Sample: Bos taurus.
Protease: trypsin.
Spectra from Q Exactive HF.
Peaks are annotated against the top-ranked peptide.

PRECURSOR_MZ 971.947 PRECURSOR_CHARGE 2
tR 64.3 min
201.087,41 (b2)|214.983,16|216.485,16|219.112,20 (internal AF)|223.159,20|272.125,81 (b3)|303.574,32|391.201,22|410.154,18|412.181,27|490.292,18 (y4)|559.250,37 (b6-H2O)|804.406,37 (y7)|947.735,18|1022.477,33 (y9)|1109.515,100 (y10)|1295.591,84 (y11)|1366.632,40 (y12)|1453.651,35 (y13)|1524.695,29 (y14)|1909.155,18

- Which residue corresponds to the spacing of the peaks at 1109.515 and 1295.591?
  The distance between the peaks is 186.076, which fits the residue mass of tryptophan (W), 186.079.

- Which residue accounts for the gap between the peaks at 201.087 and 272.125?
  Difference 71.038, in line with alanine (A) (residue mass 71.037).

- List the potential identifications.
  - AEAFASAWSSMGQETIEK (prob. 99%)

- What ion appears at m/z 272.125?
  m/z 272.125 is due to b3, that is, the first 3 residues (AEA), charge 1+.

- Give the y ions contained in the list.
  y4, y7, y9, y10, y11, y12, y13 and y14.

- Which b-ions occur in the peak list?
  b2 and b3.

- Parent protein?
  COMM domain containing 10 (COMMD10, A4FUB5), residues 106 to 123.